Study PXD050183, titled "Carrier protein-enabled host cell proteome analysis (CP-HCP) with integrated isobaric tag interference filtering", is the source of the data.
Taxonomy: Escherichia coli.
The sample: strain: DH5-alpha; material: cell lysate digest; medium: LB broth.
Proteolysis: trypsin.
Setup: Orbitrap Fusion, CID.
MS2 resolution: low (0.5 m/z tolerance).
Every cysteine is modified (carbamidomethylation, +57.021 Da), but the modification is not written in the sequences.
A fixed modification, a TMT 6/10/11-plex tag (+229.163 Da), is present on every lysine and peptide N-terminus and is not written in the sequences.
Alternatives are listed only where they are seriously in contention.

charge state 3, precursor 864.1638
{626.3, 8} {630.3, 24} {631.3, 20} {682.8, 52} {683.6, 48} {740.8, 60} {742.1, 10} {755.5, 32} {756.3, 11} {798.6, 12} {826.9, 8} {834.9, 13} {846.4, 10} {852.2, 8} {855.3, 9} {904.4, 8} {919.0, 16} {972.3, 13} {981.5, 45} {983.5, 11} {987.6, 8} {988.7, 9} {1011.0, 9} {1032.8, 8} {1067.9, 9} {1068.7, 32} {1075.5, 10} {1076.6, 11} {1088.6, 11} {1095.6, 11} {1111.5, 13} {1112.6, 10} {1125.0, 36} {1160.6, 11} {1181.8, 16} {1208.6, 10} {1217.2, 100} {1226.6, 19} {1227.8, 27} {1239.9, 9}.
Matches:
- ILGLEIGADDYITKPFNPR 0.99
Mods: only the fixed ones
Chemical formula: C114[13C]8H194N26[15N]2O33
Calculated monoisotopic mass: 2589.4572 Da
Precursor error: +4.8 ppm
Share of listed intensity explained: 47%
From protein: Aerobic respiration control protein ArcA (arcA, P0A9Q3)
Position in protein: 90-108
Order not fixed by the main ion series: G3-L4, I6-D9, Y11-I12, P15-N17, P18-R19
Matched peaks:
  630.3 y5+
  987.6 y6+
  1088.6 y7+
  682.8 y9++
  740.8 y10++
  983.5 y15++
  1067.9 y17++
  1125.0 y18++
  626.3 b4+
  755.5 b5+
  1111.5 b9+
  1226.6 b10+
  981.5 b14++
  1160.6 b17++
  1208.6 b18++ or b10-H2O+
  756.3 b5+ 13C
  1112.6 b9+ 13C